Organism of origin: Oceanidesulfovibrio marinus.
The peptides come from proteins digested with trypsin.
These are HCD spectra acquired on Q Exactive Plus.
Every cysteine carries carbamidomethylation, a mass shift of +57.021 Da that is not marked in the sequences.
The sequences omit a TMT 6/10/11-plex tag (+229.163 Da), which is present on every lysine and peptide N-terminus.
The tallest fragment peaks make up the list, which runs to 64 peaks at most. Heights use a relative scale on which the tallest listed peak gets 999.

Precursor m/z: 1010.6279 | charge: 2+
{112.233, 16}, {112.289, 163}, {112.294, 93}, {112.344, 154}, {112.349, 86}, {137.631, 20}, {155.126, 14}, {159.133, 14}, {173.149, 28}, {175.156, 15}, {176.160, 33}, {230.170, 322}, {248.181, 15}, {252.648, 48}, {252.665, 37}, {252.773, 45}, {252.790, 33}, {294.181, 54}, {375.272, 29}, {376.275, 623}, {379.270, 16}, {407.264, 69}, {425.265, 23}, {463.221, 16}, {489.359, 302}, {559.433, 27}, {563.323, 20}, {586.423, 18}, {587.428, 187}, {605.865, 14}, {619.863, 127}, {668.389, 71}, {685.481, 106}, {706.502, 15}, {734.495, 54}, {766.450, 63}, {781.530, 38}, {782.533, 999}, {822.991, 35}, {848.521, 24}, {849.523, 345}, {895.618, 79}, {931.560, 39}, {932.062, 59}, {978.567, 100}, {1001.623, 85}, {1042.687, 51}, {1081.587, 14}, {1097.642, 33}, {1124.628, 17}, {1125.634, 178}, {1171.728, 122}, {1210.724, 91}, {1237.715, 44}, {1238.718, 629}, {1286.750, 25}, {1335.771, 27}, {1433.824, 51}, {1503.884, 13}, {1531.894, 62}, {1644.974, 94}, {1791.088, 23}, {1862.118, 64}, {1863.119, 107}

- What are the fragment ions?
  376.28 (y1 +K), 489.36 (y2 +I), 685.48 (y4 +PV), 782.53 (y5 +P), 895.62 (y6 +L), 1042.69 (y7 +F), 1171.73 (y8 +E), 1286.75 (y9 +D), 1433.82 (y10 +F), 587.43 (b1 +K), 734.50 (b2 +F), 849.52 (b3 +D), 978.57 (b4 +E), 1125.63 (b5 +F), 563.32 (b5++), 1238.72 (b6 +L), 619.86 (b6++), 1335.77 (b7 +P), 668.39 (b7++), 1531.89 (b9 +PV), 766.45 (b9++), 1644.97 (b10 +I), 822.99 (b10++), 559.43 (a1), 706.50 (a2), 1097.64 (a5), 1210.72 (a6), 1001.62 (p-H2O++), 294.18 (internal PPV), 407.26 (internal LPPV), 230.17 (intact tag)

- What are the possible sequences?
  1) KFDEFLPPVIK | 0.99

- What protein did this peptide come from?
  Dissimilatory-type sulfite reductase subunit beta (dsrB, A0A6P1ZKV4), residues 25 to 35.

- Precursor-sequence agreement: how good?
  Calculation gives m/z 1010.6261, hence an error of +1.7 ppm.